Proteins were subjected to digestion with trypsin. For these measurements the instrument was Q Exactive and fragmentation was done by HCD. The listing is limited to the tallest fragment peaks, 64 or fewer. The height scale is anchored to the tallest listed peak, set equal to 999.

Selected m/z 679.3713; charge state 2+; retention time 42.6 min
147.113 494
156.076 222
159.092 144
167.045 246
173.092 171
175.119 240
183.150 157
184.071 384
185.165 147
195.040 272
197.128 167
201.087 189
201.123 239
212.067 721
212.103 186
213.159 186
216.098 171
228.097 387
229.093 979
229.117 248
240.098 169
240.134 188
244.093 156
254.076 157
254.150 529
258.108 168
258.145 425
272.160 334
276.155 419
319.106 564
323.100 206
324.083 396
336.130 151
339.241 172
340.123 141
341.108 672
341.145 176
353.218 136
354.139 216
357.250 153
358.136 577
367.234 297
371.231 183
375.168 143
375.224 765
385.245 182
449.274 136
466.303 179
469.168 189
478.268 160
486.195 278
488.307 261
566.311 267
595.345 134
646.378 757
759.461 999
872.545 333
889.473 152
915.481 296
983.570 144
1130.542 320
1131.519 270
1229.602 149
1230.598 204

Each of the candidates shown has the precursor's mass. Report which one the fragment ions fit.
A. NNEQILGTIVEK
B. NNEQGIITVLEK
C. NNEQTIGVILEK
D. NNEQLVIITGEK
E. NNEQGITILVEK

Option: A; peptide: NNEQILGTIVEK. Matching b and y ions: 10 for A, 7 for B, 6 for C, 7 for D and 8 for E.

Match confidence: 0.99
Annotated peaks:
| m/z | ion |
|---|---|
| 147.11 | y1 |
| 185.17 | int(IV-CO) |
| 201.12 | int(VE-CO) |
| 212.07 | b2-NH3 |
| 213.16 | int(IV) |
| 216.10 | int(NE-CO) |
| 229.09 | b2 |
| 229.12 | int(VE) |
| 240.10 | int(EQ-H2O) |
| 244.09 | int(NE) |
| 254.15 | int(LGT-H2O) |
| 258.11 | int(EQ) |
| 258.15 | y2-H2O |
| 272.16 | int(LGT) |
| 276.16 | y2 |
| 340.12 | b3-H2O |
| 341.11 | b3-NH3 |
| 358.14 | b3 |
| 371.23 | y7-H2O 2+ |
| 375.22 | y3 |
| 385.25 | int(ILGT) |
| 469.17 | b4-NH3 |
| 486.20 | b4 |
| 488.31 | y4 |
| 646.38 | y6 |
| 759.46 | y7 |
| 872.55 | y8 |
| 983.57 | y9-NH3 |